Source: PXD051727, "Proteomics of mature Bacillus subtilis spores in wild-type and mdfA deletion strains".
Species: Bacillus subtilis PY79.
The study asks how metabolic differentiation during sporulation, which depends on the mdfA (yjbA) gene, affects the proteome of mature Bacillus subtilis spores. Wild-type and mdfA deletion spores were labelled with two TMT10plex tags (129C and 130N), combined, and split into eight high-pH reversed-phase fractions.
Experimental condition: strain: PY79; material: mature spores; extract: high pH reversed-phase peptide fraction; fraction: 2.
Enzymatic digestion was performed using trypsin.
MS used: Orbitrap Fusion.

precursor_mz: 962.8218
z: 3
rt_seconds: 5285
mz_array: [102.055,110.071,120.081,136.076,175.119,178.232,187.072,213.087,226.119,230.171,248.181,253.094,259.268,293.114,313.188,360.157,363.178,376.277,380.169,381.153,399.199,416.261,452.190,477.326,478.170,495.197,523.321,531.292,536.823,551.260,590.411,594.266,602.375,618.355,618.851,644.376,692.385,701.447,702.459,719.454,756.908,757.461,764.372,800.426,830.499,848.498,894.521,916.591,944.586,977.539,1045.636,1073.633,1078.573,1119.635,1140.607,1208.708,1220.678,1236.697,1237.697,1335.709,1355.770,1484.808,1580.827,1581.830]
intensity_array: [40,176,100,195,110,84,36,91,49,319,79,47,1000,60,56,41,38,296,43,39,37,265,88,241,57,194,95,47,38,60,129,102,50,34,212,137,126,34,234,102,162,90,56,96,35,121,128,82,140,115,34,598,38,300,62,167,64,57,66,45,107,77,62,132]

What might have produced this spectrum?
#1 (tmt)-K(tmt)N(deam)ELEYFESM(ox)YEEEITK(tmt) | secure, 99%

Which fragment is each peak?
1073.633 is b5 | 230.171 is whole tag | 376.277 is y1 | 477.326 is y2 | 702.459 is b2 | 618.851 is b6 2+ | 136.076 is Y immonium | 756.908 is b8 2+ | 944.586 is b4 | 1581.830 is b9-H2O | 590.411 is y3 | 692.385 is b7 2+ | 848.498 is y5 | 977.539 is y6 | 719.454 is y4 | 120.081 is F immonium | 800.426 is b9 2+ | 916.591 is a4 | 1237.697 is b6 iso1 | 1140.607 is y7 | 1236.697 is b6 | 102.055 is E immonium | 701.447 is y4-H2O | 1045.636 is a5

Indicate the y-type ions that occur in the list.
y1, y2, y3, y4, y5, y6 and y7.